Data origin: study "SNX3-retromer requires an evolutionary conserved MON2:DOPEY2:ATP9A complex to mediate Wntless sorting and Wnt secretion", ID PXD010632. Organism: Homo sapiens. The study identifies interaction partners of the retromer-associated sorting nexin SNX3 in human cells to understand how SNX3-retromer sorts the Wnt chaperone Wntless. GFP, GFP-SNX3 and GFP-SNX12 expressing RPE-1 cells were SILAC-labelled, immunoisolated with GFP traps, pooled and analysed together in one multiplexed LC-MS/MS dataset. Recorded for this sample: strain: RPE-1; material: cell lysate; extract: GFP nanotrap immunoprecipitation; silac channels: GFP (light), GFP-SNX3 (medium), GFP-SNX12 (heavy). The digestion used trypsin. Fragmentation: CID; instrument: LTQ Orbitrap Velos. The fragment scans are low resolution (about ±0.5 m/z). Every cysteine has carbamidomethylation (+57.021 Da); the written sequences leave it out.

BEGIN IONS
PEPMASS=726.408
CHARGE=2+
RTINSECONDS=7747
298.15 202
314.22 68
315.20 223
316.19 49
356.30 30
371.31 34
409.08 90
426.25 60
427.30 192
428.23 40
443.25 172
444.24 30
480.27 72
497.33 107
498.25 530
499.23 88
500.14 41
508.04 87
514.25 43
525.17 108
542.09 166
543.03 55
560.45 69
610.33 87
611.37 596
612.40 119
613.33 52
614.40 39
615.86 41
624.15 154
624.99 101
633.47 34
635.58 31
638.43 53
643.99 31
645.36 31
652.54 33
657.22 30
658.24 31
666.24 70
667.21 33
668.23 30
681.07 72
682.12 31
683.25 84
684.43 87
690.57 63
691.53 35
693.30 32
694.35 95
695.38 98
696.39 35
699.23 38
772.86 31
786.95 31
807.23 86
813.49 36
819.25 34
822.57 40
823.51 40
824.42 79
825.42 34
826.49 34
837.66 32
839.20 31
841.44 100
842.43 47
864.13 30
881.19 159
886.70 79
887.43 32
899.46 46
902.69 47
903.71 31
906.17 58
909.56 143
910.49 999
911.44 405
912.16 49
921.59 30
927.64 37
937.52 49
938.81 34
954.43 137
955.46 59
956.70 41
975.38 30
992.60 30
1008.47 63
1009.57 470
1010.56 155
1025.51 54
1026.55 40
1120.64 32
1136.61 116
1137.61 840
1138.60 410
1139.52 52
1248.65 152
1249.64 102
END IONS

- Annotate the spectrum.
  314.22: y(2) +ER[Label:13C(6)15N(4)]; 427.30: y(3) +L; 498.25: y(4) +A; 611.37: y(5) +L; 910.49: y(7) +WL; 1009.57: y(8) +V; 1137.61: y(9) +Q; 315.20: b(2) +WQ; 443.25: b(3) +Q; 542.09: b(4) +V; 841.44: b(6) +WL; 954.43: b(7) +L; 1025.51: b(8) +A; 480.27: y(4)-H2O; 1248.65: y(10)-NH3; 298.15: b(2)-NH3; 525.17: b(4)-NH3; 824.42: b(6)-NH3; 937.52: b(7)-NH3; 1008.47: b(8)-NH3; 514.25: a(4); 428.23: y(3) isotope; 444.24: b(3) isotope; 499.23: y(4) isotope; 543.03: b(4) isotope; 612.40: y(5) isotope; 825.42: b(6)-NH3 isotope; 842.43: b(6) isotope; 911.44: y(7) isotope; 955.46: b(7) isotope; 1010.56: y(8) isotope; 1026.55: b(8) isotope

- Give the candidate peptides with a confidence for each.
  WQQVWLLALER[Label:13C(6)15N(4)]
How sure: 0.99

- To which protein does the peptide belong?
  Microtubule-actin cross-linking factor 1, isoforms 6/7 (MACF1, O94854), residues 3123 to 3133 (not unique: other genes encoding it, 1).

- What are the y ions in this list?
  y2, y3, y4, y5, y7, y8 and y9.

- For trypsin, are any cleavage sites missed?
  No.